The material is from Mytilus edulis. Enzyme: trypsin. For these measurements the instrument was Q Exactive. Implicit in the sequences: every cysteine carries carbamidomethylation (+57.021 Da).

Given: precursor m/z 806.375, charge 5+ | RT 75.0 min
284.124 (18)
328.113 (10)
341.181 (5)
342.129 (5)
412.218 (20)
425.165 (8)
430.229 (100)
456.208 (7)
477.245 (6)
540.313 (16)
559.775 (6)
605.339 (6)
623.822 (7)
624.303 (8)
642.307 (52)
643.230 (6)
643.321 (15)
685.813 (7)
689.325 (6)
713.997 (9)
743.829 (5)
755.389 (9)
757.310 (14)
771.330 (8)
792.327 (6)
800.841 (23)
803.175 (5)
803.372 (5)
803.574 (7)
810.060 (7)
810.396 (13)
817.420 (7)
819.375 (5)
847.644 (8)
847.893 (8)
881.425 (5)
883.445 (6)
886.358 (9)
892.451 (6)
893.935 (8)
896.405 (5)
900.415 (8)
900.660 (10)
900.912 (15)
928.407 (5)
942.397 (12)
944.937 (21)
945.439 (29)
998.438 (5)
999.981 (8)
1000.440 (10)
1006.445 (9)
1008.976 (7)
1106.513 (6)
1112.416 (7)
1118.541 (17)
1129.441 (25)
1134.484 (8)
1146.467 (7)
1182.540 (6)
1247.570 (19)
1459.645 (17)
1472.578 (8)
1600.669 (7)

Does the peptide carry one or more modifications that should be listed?
No modifications to list.

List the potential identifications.
1. KPDDWDENEKIDDPADKKPEDWDKPEHIPDPDAK 99%

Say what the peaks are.
mz,ion
284.124,internal-DPA
328.113,internal-PDD
341.181,b3
342.129,internal-PED
412.218,y4-H2O
425.165,internal-PDPD
430.229,y4
456.208,b4
477.245,internal-PEHI
540.313,internal-PADKK
559.775,y10 2+
623.822,y11 2+
624.303,y6-H2O
642.307,y6
643.230,internal-PEDWD
685.813,b11 2+
689.325,internal-PEHIPD
713.997,b18 3+
755.389,y7
757.310,b6
771.330,internal-PEDWDK
792.327,b13-NH3 2+
800.841,b13 2+
810.060,y21 3+
810.396,y21 3+ isotope
886.358,b7
892.451,y8
896.405,y15 2+
942.397,b16 2+
944.937,y16 2+
945.439,y16 2+ isotope
999.981,y17-H2O 2+
1006.445,b17 2+
1008.976,y17 2+
1112.416,b9-NH3
1118.541,y10
1129.441,b9
1600.669,b13